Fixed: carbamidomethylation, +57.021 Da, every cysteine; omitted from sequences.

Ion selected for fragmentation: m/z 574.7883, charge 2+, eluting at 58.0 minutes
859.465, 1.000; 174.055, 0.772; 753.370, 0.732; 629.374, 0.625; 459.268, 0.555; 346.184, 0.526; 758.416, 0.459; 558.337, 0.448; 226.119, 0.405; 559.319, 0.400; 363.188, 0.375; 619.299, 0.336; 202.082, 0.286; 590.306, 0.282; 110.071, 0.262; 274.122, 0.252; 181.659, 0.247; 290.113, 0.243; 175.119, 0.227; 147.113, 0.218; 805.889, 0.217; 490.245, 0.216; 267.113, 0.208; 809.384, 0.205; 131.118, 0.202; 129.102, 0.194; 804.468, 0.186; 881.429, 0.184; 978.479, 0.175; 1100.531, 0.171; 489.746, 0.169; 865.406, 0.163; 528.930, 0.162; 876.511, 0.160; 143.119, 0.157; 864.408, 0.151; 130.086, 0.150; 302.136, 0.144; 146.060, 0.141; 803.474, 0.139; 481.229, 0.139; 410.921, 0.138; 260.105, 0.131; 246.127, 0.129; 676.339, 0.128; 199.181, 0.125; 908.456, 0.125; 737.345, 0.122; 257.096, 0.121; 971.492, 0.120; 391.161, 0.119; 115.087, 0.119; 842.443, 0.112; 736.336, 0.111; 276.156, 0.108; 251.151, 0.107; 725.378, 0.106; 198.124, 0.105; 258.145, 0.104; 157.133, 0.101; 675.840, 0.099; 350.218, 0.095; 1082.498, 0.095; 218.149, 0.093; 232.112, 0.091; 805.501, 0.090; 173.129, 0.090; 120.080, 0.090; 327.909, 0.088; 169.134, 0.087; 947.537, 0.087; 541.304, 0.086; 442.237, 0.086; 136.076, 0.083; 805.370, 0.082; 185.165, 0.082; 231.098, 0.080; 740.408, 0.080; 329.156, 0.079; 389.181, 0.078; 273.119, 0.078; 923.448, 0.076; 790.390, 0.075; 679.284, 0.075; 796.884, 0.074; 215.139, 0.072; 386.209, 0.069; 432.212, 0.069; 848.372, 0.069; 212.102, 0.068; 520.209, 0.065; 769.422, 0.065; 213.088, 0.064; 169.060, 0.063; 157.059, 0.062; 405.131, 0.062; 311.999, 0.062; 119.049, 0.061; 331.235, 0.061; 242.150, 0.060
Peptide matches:
1. AW[+31.9898]TEAVIGNR 90%
Chemical formula: C49H77N15O17 | Monoisotopic mass: 1147.5622 Da | Mass error: -0.1 ppm | Backbone bonds with an ion: 7 of 9 | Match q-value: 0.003 | From protein: ESX-1 secretion-associated protein EspB (espB, P9WJD9) | Position in protein: 442-451 | Protein's organism: Mycobacterium tuberculosis
Explained peaks: 175.119: y1 +R, 346.184: y3 +GN, 459.268: y4 +I, 558.337: y5 +V, 629.374: y6 +A, 758.416: y7 +E, 859.465: y8 +T, 290.113: b2 +AW[+31.9898], 391.161: b3 +T, 520.209: b4 +E, 329.156: y3-NH3, 442.237: y4-NH3, 740.408: y7-H2O, 842.443: y8-NH3, 302.136: int. TEA

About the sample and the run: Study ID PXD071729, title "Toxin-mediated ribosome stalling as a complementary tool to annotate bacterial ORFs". The biological material was derived from Mycobacterium tuberculosis H37Rv. enzyme=trypsin. Instrument | Orbitrap Eclipse.